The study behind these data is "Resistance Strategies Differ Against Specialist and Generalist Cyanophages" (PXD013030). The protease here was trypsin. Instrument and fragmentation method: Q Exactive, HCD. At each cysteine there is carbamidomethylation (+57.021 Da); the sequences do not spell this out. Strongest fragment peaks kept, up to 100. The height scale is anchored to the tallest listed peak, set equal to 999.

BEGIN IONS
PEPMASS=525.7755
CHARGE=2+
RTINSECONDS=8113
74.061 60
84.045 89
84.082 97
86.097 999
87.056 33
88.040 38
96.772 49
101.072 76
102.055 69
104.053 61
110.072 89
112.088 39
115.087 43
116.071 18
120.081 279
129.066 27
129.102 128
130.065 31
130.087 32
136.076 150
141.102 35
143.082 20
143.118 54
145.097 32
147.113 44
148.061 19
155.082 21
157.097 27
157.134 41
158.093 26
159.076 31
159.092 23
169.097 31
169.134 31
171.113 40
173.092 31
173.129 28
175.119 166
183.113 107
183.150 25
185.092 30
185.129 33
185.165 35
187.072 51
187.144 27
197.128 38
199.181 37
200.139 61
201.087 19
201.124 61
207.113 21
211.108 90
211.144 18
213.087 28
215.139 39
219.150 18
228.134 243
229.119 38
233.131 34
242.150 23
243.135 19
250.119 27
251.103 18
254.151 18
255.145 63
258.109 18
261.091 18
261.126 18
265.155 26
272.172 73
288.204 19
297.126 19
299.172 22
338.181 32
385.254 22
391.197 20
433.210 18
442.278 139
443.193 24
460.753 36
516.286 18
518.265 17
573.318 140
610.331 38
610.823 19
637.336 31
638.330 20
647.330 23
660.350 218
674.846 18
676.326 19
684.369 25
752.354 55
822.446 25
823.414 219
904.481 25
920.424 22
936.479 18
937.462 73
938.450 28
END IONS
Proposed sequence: LNYSMGLPR (0.99)
PTMs: none
Chemical formula: C46H75N13O13S
Precursor mass error: +3.5 ppm
Matched intensity: 51%
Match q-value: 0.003
Neutral mass: 1049.536 Da
Cleavage: one end was not made by the enzyme
Stretches of unproven order: none
Annotated peaks: 175.119 [y1 +R]; 272.172 [y2 +P]; 385.254 [y3 +L]; 442.278 [y4 +G]; 573.318 [y5 +M]; 660.350 [y6 +S]; 823.414 [y7 +Y]; 937.462 [y8 +N]; 228.134 [b2 +LN]; 391.197 [b3 +Y]; 158.093 [y1-NH3]; 255.145 [y2-NH3]; 920.424 [y8-NH3]; 211.108 [b2-NH3]; 200.139 [a2]; 143.118 [GL-CO internal]; 171.113 [GL internal]; 183.150 [LP-CO internal]; 211.144 [LP internal]; 251.103 [YS internal]; 86.097 [L/I immonium]; 87.056 [N immonium]; 104.053 [M immonium]; 112.088 [R-NH3 immonium]; 136.076 [Y immonium]